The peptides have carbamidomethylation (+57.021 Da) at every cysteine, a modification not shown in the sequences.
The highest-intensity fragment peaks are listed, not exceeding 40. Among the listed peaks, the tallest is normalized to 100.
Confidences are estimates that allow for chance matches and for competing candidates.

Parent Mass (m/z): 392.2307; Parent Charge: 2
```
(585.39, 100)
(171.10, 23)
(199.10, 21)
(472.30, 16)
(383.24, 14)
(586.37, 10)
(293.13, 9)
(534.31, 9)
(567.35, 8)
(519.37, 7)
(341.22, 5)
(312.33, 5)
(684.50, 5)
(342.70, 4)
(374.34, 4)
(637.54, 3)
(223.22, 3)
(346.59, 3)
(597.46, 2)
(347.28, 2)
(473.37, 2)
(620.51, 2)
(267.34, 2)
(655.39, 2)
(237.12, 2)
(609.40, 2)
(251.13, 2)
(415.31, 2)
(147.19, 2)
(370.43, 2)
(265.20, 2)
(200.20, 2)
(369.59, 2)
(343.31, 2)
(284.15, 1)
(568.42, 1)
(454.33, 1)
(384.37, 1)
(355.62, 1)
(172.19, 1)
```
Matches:
1) VVIMGHK	confident
Modified residues: none
Chemical formula: C35H62N10O8S
Precursor mass error: -0.6 ppm
Explained intensity: 79%
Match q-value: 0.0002
From protein: Uncharacterized ABC transporter ATP-binding protein YkpA (ykpA, O31716)
Protein positions: 84-90
Order not fixed by the main ion series: G5-H6
Fragment matches:
```
(585.39, 100) y5
(171.10, 23) a2
(199.10, 21) b2
(472.30, 16) y4
(383.24, 14) p-H2O 2+
(586.37, 10) y5 iso1
(293.13, 9) y5 2+
(534.31, 9) ?
(567.35, 8) y5-H2O
(519.37, 7) ?
(341.22, 5) y3
(312.33, 5) b3
(684.50, 5) y6
(342.70, 4) y6 2+
(374.34, 4) ?
(637.54, 3) b6
(223.22, 3) ?
(346.59, 3) ?
(597.46, 2) ?
(347.28, 2) ?
(473.37, 2) y4 iso1
(620.51, 2) ?
(267.34, 2) ?
(655.39, 2) ?
(237.12, 2) ?
(609.40, 2) ?
(251.13, 2) ?
(415.31, 2) ?
(147.19, 2) ?
(370.43, 2) ?
(265.20, 2) ?
(200.20, 2) ?
(369.59, 2) ?
(343.31, 2) ?
(284.15, 1) ?
(568.42, 1) ?
(454.33, 1) ?
(384.37, 1) ?
(355.62, 1) ?
(172.19, 1) ?
```

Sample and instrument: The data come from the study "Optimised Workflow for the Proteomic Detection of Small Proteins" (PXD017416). The sample derives from Bacillus subtilis subsp. subtilis str. 168. For digestion, trypsin was used. Fragmentation was carried out by CID. Fragment m/z values are accurate only to about 0.5.